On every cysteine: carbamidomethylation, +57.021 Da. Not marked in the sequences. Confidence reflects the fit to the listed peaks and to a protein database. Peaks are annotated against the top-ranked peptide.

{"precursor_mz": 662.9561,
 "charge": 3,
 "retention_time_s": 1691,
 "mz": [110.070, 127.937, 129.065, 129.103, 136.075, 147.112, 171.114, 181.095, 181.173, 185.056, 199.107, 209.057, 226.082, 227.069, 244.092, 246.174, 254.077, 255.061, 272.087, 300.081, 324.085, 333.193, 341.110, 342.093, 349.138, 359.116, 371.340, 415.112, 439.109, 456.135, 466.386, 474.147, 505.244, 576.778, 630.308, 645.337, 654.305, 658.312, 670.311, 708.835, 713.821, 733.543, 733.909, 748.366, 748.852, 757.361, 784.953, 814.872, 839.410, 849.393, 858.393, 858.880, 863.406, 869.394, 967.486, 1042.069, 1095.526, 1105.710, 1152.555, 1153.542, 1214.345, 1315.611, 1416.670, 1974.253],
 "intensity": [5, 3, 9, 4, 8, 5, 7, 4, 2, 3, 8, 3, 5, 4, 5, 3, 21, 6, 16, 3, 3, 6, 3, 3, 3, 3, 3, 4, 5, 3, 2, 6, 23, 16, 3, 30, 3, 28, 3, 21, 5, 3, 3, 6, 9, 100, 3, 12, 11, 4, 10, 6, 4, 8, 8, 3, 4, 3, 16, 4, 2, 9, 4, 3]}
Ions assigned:
110.070  Imm-H
129.065  a1
129.103  y1-H2O
136.075  Imm-Y
147.112  y1
171.114  internal-PT-CO
181.095  internal-PT-H2O
199.107  internal-PT
244.092  a2
254.077  b2-H2O
255.061  b2-NH3
272.087  b2
333.193  y2
341.110  b3-H2O
342.093  b3-NH3
359.116  b3
456.135  b4-H2O
474.147  b4
576.778  y10²⁺
645.337  y5
658.312  y11²⁺
708.835  y12²⁺
748.366  y13-H2O²⁺
748.852  y13-NH3²⁺
757.361  y13²⁺
814.872  y14²⁺
839.410  y7
849.393  y15-H2O²⁺
858.393  y15²⁺
967.486  y8
1095.526  y9
1152.555  y10
1315.611  y11
1416.670  y12
Assignment: (+42.01)-NDSDPTYGQQGHPNTWK
Estimated confidence: 0.99
PTMs: acetylation on the N-terminus; Formula: C85H119N25O31; Precursor mass error: -2.0 ppm; Explained intensity: 77%; Bond coverage: 12 of 16; Neutral mass: 1985.846 Da; Order not fixed by the main ion series: N1-D2, G11-H12, P13-T15

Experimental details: The sample material stems from Homo sapiens. Proteolysis: trypsin. Precursors were fragmented using HCD.